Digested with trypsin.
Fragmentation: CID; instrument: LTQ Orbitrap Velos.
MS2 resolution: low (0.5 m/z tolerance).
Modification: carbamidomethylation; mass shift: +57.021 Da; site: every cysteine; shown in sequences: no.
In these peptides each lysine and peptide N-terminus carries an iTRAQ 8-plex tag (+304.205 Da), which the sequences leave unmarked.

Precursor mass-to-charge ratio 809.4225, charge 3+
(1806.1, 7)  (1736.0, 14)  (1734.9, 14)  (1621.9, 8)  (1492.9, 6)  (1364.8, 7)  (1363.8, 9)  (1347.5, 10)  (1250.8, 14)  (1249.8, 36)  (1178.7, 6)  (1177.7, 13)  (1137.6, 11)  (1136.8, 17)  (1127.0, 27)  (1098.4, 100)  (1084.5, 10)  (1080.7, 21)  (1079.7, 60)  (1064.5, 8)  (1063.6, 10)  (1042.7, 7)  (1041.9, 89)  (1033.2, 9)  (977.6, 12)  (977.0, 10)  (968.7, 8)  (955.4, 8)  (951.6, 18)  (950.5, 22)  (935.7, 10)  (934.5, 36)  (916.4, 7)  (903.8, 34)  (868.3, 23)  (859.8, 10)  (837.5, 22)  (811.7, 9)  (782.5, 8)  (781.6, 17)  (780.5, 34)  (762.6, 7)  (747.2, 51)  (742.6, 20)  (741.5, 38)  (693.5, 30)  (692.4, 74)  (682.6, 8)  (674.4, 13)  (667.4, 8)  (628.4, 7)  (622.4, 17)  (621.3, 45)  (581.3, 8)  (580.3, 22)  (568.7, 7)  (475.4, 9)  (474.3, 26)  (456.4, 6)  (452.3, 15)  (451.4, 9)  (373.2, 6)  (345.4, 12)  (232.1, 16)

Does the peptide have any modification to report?
Yes. Modification entry: oxidation on M15.

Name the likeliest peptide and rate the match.
  FQSLGLEGLNEEIAM(+15.99)ELGR - almost certain, 99%

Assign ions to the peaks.
232.1: y(2)+; 345.4: y(3)+; 452.3: b(1)+; 456.4: y(4)-H2O+; 474.3: y(4)+; 475.4: y(4)+ isotope; 580.3: b(2)+ or y(10)-H2O++; 621.3: y(5)+; 622.4: y(5)+ isotope; 667.4: b(3)+; 674.4: y(12)++ or y(6)-H2O+; 682.6: b(10)++; 692.4: y(6)+; 693.5: y(6)+ isotope; 747.2: b(11)++; 762.6: b(4)-H2O+; 780.5: b(4)+; 781.6: b(4)+ isotope; 811.7: b(12)++; 837.5: b(5)+; 868.3: b(13)++; 903.8: b(14)++; 916.4: y(8)-H2O+; 934.5: y(8)+; 935.7: y(8)+ isotope; 950.5: b(6)+; 977.0: b(15)++; 1041.9: b(16)++; 1063.6: y(9)+; 1064.5: y(9)+ isotope; 1079.7: b(7)+; 1080.7: b(7)+ isotope; 1098.4: b(17)++; 1127.0: b(18)++; 1136.8: b(8)+; 1137.6: b(8)+ isotope; 1177.7: y(10)+; 1178.7: y(10)+ isotope; 1249.8: b(9)+; 1250.8: b(9)+ isotope; 1363.8: b(10)+; 1364.8: b(10)+ isotope; 1492.9: b(11)+; 1621.9: b(12)+; 1734.9: b(13)+; 1736.0: b(13)+ isotope; 1806.1: b(14)+

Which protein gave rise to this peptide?
Asparagine synthetase domain-containing protein 1 (Asnsd1, A6INT9, Rattus norvegicus), residues 506 to 524; number of other genes with the same peptide: 1.

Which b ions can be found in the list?
b1, b3, b4, b5, b6, b7, b8, b9, b10, b11, b12, b13, b14, b15, b16, b17 and b18.

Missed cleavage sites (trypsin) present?
No, none.

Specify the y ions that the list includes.
y2, y3, y4, y5, y6, y8, y9 and y10.